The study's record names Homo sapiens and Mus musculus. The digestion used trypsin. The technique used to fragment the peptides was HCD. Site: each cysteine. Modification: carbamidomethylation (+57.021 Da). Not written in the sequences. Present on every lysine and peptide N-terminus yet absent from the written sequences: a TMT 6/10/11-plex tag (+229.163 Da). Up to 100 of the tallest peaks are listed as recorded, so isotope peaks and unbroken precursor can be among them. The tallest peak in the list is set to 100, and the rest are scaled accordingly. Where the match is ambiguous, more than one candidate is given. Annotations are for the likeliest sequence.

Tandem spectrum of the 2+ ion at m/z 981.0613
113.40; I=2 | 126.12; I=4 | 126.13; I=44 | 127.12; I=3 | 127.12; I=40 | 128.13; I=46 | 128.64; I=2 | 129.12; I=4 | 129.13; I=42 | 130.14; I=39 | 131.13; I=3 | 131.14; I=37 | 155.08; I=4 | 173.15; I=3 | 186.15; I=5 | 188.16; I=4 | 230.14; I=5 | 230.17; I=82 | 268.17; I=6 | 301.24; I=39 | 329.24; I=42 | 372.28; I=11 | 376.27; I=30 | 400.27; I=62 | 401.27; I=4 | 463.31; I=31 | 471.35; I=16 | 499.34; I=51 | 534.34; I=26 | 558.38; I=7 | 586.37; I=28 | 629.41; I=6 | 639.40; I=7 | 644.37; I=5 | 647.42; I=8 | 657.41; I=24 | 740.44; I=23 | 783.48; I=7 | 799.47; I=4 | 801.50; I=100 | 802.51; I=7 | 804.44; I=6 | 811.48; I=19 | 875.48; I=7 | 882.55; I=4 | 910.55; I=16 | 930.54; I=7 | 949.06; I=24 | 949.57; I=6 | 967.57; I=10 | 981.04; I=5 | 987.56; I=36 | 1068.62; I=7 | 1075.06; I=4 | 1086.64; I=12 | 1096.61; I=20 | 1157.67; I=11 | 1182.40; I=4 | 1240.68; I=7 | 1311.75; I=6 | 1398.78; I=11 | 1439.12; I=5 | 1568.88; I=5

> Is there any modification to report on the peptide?
Yes; oxidation on M6.

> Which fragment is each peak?
y1 +K	376.27
y2 +S	463.31
y3 +A	534.34
y4 +L	647.42
y6 +PG	801.50
y7 +E	930.54
y8 +G	987.56
y9 +V	1086.64
y10 +A	1157.67
b1 +V	329.24
b2 +A	400.27
b3 +V	499.34
b4 +S	586.37
b5 +A	657.41
b6 +M[Oxidation]	804.44
b7 +A	875.48
y4-H2O	629.41
y6-H2O	783.48
y9-H2O	1068.62
y13-CH4SO	1398.78
y15-CH4SO	1568.88
b5-H2O	639.40
b6-CH4SO	740.44
b7-CH4SO	811.48
b8-CH4SO	910.55
b9-CH4SO	967.57
b10-CH4SO	1096.61
a1	301.24
a2	372.28
a3	471.35
a4	558.38
precursor-CH4SO^2	949.06
PG internal	155.08
PGL internal	268.17
tag ion	230.17
reporter ion	126.12
reporter ion	126.13
reporter ion	127.12
reporter ion	128.13
reporter ion	129.13
reporter ion	130.14
reporter ion	131.14
y6+i	802.51

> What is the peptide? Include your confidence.
VAVSAM[Oxidation]AVGEPGLASK (near certain, 99%)

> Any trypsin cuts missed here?
Missed cleavages: none.

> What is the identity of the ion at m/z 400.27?
m/z 400.27 is assigned as b2, that is, the first 2 residues (VA), charge 1+.